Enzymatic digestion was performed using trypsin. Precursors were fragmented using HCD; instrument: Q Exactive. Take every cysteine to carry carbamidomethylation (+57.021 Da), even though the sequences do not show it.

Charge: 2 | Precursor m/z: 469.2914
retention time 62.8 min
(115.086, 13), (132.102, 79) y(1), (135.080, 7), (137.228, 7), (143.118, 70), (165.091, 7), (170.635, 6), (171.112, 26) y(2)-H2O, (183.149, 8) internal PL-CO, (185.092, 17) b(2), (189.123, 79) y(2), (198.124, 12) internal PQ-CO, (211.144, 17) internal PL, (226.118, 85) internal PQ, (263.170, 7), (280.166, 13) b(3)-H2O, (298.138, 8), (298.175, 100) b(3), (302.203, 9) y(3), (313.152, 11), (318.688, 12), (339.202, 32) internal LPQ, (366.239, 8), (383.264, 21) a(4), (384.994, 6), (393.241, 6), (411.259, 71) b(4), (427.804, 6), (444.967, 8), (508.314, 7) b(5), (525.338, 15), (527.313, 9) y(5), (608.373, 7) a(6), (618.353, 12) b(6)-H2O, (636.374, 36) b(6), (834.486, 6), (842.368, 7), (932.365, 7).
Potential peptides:
* SPLLPQLGL (99%)
Mods: none
Precursor mass error: +4.1 ppm
Bonds covered: 7 of 8